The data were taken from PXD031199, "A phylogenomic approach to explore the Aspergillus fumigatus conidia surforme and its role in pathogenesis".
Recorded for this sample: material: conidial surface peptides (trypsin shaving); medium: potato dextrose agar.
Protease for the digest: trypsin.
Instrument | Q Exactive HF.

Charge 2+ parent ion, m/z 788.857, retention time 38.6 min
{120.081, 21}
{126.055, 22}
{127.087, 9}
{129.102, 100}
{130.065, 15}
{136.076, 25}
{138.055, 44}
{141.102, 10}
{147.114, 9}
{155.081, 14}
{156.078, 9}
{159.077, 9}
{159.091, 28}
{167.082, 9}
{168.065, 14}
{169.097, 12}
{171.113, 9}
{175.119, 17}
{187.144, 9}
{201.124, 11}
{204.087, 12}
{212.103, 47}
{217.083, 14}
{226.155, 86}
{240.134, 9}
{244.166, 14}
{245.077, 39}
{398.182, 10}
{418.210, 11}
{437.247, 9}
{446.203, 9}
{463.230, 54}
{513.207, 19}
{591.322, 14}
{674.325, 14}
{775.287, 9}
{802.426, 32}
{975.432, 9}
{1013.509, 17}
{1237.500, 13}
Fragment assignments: 463.230 -> internal PPGPN | 212.103 -> b3 | 245.077 -> y2-H2O | 802.426 -> b9 | 159.091 -> immonium W | 513.207 -> internal PNWD | 1013.509 -> b11 | 591.322 -> b7 | 1237.500 -> y11 | 398.182 -> internal PNW | 775.287 -> y6 | 437.247 -> b5
Peptide call: GGPKPPGPNPNWDED
Reliability: very likely
Mods: none; Theoretical neutral mass: 1575.6954 Da; Explained intensity: 35%; Cleavage: one end was not made by the enzyme; Order taken from the database: G1-P3, P6-G7, P8-N9, P10-N11, W12-D15